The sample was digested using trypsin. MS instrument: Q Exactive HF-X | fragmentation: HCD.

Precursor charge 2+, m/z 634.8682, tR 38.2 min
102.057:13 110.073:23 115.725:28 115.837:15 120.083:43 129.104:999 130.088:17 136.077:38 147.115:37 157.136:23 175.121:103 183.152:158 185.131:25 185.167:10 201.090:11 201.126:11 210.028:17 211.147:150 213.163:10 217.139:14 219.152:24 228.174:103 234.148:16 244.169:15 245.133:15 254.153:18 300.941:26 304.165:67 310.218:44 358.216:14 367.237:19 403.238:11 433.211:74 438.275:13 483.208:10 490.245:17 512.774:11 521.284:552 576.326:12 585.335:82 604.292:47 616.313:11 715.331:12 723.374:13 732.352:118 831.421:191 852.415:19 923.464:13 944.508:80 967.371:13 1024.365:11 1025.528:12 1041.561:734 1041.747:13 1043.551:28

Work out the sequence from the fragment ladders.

A neutral mass of 1267.722 Da follows from the precursor at m/z 634.8682 with charge 2+.

Take water plus a proton (19.018) as the start and read the y series from the C-terminus:
y1 175.121: +156.103 = R
y2 304.165: +129.044 = E
y3 490.245: +186.080 = W
y4 604.292: +114.047 = N
y5 732.352: +128.060 = Q
y6 831.421: +99.069 = V
y7 944.508: +113.087 = L/I
y8 1041.561: +97.053 = P
From: last y ion; to: whole peptide (MH+); difference: 227.17 = tentatively K + V, order unknown

From these steps alone: [gap 227.17]PLVQNWER. Each L may be isoleucine.

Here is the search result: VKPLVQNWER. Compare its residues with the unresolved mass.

Gap 227.17 -> VK (227.163)
Whole peptide: calculated 1267.704 Da, measured 1267.722.

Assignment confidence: 0.99
Ions assigned: [(1041.561, "y8"), (521.284, "y8^2"), (831.421, "y6"), (211.147, "b2-NH3"), (732.352, "y5"), (175.121, "y1"), (228.174, "b2"), (585.335, "y9^2"), (944.508, "y7"), (304.165, "y2"), (604.292, "y4"), (310.218, "PLV internal"), (490.245, "y3"), (438.275, "PLVQ internal"), (102.057, "imm(E)"), (715.331, "y5-NH3"), (576.326, "y9-H2O^2"), (512.774, "y8-NH3^2"), (185.167, "LV-CO internal"), (213.163, "LV internal")]